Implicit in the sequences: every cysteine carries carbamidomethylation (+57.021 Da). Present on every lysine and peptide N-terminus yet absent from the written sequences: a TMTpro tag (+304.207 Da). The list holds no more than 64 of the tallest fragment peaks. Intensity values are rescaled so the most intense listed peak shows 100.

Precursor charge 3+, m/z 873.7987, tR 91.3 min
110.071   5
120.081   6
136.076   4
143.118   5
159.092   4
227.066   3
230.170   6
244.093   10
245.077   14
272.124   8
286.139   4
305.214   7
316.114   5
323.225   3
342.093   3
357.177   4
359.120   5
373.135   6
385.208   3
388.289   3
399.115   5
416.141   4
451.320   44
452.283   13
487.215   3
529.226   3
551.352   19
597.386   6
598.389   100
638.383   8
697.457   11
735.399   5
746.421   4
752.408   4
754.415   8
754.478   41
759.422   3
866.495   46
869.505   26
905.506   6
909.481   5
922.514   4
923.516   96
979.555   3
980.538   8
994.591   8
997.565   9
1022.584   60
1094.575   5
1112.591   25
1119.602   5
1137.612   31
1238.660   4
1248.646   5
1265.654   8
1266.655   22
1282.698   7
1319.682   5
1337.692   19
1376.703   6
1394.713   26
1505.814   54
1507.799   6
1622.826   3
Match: FVSDLGVDEAGIDQDGVFK
ID confidence: very strong
Competing matches: none
Modified residues: only the fixed ones
Theoretical neutral mass: 2618.3725 Da
Matched intensity: 84%
Backbone bonds with an ion: 17 of 18
Order taken from the database: D4-L5
Labelled peaks: 598.39 [y2] | 923.52 [b6] | 1022.58 [b7] | 866.50 [b5] | 451.32 [y1] | 754.48 [y4] | 1137.61 [b8] | 1394.71 [b11] | 869.51 [y5] | 1112.59 [y7] | 1266.66 [b9] | 551.35 [b2] | 1337.69 [b10] | 245.08 [int. DE] | 452.28 [b1] | 697.46 [y3] | 244.09 [int. DQ] | 997.57 [y6] | 980.54 [y6-NH3] | 638.38 [b3] | 272.12 [int. GVD] | 994.59 [a7] | 1282.70 [y9] | 305.21 [cleaved tag] | 373.14 [int. DEAG] | 120.08 [Imm-F] | 905.51 [b6-H2O] | 1507.80 [b12] | 1376.70 [b11-H2O] | 359.12 [int. DQD] | 316.11 [int. DEA] | 1319.68 [b10-H2O] | 1119.60 [b8-H2O] | 1094.58 [y7-H2O] | 1248.65 [b9-H2O] | 735.40 [b4-H2O] | 357.18 [int. IDQ] | 416.14 [int. DQDG] | 1238.66 [a9] | 286.14 [int. DLG] | 979.56 [y6-H2O] | 1622.83 [b13] | 385.21 [int. DLGV] | 227.07 [int. DE-H2O]

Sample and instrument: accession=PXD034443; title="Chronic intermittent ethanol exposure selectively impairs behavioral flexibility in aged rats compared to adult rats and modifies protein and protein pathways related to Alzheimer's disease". Organism of origin: Rattus norvegicus. Sample details: material: hippocampus; time: young adult (8 weeks old at start); tmt mix: ethanol gavage and water gavage rats; fraction: 20. The proteins had been digested by trypsin. Source instrument: Q Exactive HF.